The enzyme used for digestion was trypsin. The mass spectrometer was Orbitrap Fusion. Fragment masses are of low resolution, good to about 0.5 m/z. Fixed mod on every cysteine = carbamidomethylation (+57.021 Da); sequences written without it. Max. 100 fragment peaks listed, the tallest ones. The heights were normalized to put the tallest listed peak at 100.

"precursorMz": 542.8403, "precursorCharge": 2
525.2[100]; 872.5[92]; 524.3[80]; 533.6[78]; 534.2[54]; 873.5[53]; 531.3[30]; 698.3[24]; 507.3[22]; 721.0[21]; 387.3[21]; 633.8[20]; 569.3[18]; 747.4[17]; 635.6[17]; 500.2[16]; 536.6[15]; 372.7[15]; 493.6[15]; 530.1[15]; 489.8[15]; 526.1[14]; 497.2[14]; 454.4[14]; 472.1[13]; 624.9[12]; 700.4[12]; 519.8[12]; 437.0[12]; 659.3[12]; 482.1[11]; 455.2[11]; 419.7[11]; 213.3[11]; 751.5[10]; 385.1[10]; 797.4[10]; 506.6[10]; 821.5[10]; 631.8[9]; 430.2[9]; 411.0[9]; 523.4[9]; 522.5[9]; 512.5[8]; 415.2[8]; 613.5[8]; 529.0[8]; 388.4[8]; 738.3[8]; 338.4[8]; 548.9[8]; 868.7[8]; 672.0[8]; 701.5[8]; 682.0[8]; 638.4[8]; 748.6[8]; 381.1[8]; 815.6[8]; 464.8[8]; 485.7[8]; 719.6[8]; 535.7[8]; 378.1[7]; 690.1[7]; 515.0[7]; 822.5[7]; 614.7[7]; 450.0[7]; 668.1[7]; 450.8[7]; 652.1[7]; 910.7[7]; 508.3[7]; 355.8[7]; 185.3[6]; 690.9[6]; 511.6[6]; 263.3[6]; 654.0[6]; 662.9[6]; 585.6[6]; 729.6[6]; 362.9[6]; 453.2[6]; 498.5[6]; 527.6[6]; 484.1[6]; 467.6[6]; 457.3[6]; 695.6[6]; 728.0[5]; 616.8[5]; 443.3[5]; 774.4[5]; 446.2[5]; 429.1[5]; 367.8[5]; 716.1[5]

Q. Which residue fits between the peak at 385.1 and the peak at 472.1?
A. The distance between the peaks is 87.0, which fits the residue mass of serine (S), 87.0.

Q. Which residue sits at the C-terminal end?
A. Arginine, written R.

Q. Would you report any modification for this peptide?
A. Negative.

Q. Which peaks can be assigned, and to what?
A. 387.3 [y3 +VLR], 500.2 [y4 +L], 700.4 [y6 +SL], 872.5 [y8 +GD], 385.1 [b4], 472.1 [b5 +S], 698.3 [b7 +LL], 797.4 [b8 +V], 533.6 [precursor-H2O 2+], 873.5 [y8 13C]

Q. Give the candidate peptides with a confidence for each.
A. VLGDSLLVLR
Reliability: near certain

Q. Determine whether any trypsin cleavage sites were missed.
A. Zero.

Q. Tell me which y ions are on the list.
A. y3, y4, y6 and y8.

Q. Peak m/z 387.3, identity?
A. The ion at m/z 387.3 is y3, corresponding to the last 3 residues (VLR), charge 1+.

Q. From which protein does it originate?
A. Peptidyl-prolyl cis-trans isomerase (KP509_12G057000, A0A8T2TPX0), residues 149 to 158 (not unique: other genes encoding it, 1).